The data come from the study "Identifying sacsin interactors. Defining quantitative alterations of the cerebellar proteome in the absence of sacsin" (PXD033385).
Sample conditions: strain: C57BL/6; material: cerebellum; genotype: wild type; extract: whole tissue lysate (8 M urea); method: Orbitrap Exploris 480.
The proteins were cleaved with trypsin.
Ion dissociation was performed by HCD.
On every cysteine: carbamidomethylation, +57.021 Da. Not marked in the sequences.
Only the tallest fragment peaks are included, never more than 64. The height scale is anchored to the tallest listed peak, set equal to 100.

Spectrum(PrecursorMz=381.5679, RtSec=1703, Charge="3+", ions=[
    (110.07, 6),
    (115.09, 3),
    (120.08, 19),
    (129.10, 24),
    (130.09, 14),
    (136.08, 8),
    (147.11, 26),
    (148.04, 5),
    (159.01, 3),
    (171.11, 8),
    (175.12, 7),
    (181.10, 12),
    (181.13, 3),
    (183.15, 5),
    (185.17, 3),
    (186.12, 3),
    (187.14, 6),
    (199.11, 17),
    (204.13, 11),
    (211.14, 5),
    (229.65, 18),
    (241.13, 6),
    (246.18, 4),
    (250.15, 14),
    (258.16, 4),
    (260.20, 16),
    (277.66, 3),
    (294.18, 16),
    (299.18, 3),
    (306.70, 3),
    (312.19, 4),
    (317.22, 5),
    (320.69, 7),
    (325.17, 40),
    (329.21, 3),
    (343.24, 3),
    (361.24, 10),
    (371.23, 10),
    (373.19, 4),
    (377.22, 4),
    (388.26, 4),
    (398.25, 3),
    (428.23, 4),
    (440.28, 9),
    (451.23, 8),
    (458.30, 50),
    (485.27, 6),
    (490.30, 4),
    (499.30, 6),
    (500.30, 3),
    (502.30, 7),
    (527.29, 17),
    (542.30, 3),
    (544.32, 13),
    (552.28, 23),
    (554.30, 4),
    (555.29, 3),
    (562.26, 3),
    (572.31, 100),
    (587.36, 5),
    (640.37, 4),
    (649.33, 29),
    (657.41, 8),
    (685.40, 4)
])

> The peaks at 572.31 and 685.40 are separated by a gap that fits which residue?
A gap of 113.09 fits leucine or isoleucine (L/I), residue mass 113.08.

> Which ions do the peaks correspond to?
m/z 147.11: y1
m/z 260.20: y2
m/z 361.24: y3
m/z 458.30: y4
m/z 229.65: y4(2+)
m/z 258.16: b2
m/z 186.12: b3(2+)
m/z 572.31: b5
m/z 685.40: b6
m/z 129.10: y1-H2O
m/z 130.09: y1-NH3
m/z 440.28: y4-H2O
m/z 241.13: b2-NH3
m/z 554.30: b5-H2O
m/z 555.29: b5-NH3
m/z 277.66: b5-H2O(2+)
m/z 343.24: a3
m/z 544.32: a5
m/z 657.41: a6
m/z 294.18: IPT-H2O internal
m/z 312.19: IPT internal

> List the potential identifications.
TRISNIPTIK (confidence 0.99)